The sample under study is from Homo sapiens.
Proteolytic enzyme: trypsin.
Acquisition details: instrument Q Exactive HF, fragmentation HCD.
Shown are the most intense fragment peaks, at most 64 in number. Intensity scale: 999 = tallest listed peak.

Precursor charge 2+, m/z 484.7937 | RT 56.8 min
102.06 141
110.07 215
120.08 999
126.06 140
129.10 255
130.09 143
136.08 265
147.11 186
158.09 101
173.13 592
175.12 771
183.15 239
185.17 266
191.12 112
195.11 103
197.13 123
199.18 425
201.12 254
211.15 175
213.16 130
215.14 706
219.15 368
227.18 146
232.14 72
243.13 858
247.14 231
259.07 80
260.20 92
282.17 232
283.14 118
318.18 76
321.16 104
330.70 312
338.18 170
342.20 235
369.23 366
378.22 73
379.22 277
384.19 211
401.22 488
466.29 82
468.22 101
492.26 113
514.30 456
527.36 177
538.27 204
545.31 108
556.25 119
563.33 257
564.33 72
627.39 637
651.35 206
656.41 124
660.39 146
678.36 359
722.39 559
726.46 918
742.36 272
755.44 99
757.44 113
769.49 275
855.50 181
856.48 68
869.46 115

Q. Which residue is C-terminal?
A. Arginine (R).

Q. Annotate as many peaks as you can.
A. imm(E) 102.06 | y1-17 158.09 | y1 175.12 | a2 215.14 | b2 243.13 | b3 342.20 | y3-17 384.19 | y3 401.22 | y4 514.30 | y5 627.39 | y6 726.46 | y7 855.50

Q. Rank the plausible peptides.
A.
1. LEVIIPER 99%
Probable co-eluting peptide: VFALAEYR, 2+, precursor 484.77. Ions: b2 247.14 | b3 318.18 | y2 338.18 | y4 538.27 | y5 651.35 | y6 722.39 | y7 869.46